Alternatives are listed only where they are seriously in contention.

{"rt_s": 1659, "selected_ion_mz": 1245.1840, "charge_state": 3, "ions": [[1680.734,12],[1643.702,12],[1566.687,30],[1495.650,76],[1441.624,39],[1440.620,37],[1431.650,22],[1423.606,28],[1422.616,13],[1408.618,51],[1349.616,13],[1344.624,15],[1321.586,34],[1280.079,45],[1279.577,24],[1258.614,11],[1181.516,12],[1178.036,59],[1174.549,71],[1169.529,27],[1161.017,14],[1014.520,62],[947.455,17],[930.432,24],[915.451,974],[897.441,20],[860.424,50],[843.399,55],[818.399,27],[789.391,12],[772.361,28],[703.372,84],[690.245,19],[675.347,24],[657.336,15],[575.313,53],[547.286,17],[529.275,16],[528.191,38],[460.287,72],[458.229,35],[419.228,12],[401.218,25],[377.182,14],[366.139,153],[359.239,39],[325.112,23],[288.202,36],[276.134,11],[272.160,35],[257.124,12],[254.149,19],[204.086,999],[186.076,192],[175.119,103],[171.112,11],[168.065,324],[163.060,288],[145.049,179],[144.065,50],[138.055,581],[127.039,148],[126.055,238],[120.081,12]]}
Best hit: GLTFQQN[Glycan:HexNAc2Hex6]ASSM[Oxidation]C[Carbamidomethyl]VPDQDTAIR (prob. 0.90)
Modifications: an N-glycan of composition HexNAc2Hex6 on N7, oxidation on M11 and carbamidomethylation on C12; Monoisotopic mass: 3732.5388 Da; Precursor mass error: -2.3 ppm; Matched intensity: 83%; Backbone bonds with an ion: 19 of 20; Measured neutral mass: 3732.530 Da; Order taken from the database: G1-L2
What each peak is:
120.081: immonium F
138.055: HexNAc fragment
144.065: HexNAc fragment
168.065: HexNAc-2H2O
171.112: b2
175.119: y1
186.076: HexNAc-H2O
204.086: HexNAc
254.149: b3-H2O
257.124: int. QQ
272.160: b3
276.134: int. FQ
288.202: y2
359.239: y3
366.139: HexHexNAc
377.182: int. TFQ
401.218: b4-H2O
419.228: b4
458.229: y8²⁺
460.287: y4
528.191: Hex2HexNAc
529.275: b5-H2O
547.286: b5
575.313: y5
657.336: b6-H2O
675.347: b6
703.372: y6
772.361: b7-NH3
789.391: b7
818.399: y7
843.399: b8-NH3
860.424: b8
897.441: y8-H2O
915.451: y8
930.432: b9-NH3
947.455: b9
1014.520: y9
1174.549: y10
1178.036: Y0²⁺
1181.516: b11
1279.577: Y1²⁺
1280.079: Y1²⁺ M+1
1321.586: y11
1344.624: y12-CH4SO
1408.618: y12
1422.616: b13-H2O
1423.606: b13-NH3
1431.650: y13-CH4SO
1440.620: b13
1441.624: b13 M+1
1495.650: y13
1566.687: y14
1680.734: y15

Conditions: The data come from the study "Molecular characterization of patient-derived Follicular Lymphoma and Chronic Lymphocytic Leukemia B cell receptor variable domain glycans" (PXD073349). Sample origin: Homo sapiens. Conditions of this sample: material: B cell receptor immunoglobulin (gel band); isotype: IgM. The protein sample was treated with trypsin for digestion. Acquired on Orbitrap Exploris 480.